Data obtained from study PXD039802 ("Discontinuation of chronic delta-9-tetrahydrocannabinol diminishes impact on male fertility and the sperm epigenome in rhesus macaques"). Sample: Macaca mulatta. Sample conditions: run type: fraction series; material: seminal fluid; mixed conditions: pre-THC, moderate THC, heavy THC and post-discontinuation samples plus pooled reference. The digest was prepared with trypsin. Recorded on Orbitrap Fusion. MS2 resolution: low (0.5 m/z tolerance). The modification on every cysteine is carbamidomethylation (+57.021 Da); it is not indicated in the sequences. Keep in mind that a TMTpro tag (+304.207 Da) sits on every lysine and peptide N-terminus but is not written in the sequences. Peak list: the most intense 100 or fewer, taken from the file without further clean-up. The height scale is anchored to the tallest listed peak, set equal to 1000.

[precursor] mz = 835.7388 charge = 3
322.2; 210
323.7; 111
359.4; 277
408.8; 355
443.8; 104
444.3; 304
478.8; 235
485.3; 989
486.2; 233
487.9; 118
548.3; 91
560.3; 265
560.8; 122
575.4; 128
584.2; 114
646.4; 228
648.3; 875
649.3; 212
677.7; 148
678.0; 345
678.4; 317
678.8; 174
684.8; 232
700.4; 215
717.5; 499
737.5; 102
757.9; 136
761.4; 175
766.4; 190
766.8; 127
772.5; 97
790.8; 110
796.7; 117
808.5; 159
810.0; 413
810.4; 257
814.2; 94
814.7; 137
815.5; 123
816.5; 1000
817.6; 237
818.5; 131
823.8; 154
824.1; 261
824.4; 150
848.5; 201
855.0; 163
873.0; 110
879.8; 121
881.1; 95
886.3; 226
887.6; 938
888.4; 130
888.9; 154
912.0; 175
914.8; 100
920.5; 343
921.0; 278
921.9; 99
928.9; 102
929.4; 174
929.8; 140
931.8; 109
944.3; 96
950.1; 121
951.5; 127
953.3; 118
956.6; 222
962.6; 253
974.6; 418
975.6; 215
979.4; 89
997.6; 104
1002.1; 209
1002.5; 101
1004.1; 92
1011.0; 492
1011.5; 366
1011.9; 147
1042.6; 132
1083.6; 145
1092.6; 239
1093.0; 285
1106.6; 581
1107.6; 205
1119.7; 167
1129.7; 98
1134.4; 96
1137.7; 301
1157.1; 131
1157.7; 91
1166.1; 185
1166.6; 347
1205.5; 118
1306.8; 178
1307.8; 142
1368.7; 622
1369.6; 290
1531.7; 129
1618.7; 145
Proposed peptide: AAQAAVASYN(+0.98)M(+15.99)GSNSLYYFR
Estimated confidence: 98%
Alternatives: -
Modified residues: deamidation on N10 and oxidation on M11
Chemical formula: C105[13C]7H166N26[15N]2O35S
Calculated mass: 2504.1967 Da
Bond coverage: 15 of 19
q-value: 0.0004
Stretches of unproven order: A1-Q3, N10-M11, G12-S13
Explained peaks: b6 at 816.5, y3 at 485.3, b7 at 887.6, y4 at 648.3, y11 at 1368.7, y9 at 1106.6, b5 at 717.5, b17^2 at 1011.0, b8 at 974.6, y13^2 at 810.0, b6^2 at 408.8, b16-H2O^2 at 920.5, b7^2 at 444.3, b9 at 1137.7, y11 iso1 at 1369.6, y7 at 962.6, b18^2 at 1092.6, b6 iso1 at 817.6, y3 iso1 at 486.2, y11^2 at 684.8, b4 at 646.4, b8-H2O at 956.6, b8 iso1 at 975.6, b11^2 or b5-NH3 at 700.4, y4 iso1 at 649.3, y2 at 322.2, y9 iso1 at 1107.6, y6 at 848.5, y12^2 at 766.4, b19^2 at 1166.1, y5 at 761.4, b16^2 at 929.4, b9-H2O at 1119.7, y13 at 1618.7, b18-H2O^2 at 1083.6, b7 iso1 at 888.4, y12 at 1531.7, b3 at 575.4, b15^2 at 873.0, b13^2 at 772.5